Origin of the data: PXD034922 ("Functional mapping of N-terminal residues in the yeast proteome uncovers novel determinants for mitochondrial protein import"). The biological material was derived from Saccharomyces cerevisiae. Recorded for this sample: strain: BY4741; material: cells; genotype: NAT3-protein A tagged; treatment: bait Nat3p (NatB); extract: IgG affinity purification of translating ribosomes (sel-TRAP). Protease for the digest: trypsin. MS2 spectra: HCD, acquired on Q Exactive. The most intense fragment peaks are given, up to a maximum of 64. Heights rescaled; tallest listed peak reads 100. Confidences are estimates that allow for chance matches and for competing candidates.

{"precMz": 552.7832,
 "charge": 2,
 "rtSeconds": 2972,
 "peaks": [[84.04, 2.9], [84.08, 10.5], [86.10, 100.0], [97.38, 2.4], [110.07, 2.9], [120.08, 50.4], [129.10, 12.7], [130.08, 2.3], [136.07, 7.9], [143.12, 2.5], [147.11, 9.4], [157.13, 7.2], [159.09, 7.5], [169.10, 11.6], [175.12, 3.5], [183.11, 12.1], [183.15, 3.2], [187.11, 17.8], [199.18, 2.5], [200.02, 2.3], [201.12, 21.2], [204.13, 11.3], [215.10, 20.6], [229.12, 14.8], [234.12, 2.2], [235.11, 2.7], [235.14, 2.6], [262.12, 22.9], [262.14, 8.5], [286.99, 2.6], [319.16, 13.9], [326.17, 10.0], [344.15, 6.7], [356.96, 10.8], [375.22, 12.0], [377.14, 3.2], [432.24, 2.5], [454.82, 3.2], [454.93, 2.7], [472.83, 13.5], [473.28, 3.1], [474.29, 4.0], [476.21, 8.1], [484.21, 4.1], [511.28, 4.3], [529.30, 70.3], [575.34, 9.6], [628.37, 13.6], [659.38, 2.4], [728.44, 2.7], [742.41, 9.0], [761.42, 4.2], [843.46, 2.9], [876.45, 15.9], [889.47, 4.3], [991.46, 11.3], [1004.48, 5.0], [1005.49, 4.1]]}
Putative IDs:
1) LDDWTVIDK, very high
Source protein: General negative regulator of transcription subunit 3 (NOT3, P06102); Protein's organism: Saccharomyces cerevisiae
Fragment ions: 86.10 -> L/I immonium, 201.12 -> a2, 876.45 -> y7, 229.12 -> b2, 129.10 -> y1-H2O, 375.22 -> y3, 991.46 -> y8, 84.08 -> K-NH3 immonium, 575.34 -> y5, 147.11 -> y1, 262.14 -> y2, 159.09 -> W immonium, 344.15 -> b3, 761.42 -> y6, 474.29 -> y4, 130.08 -> y1-NH3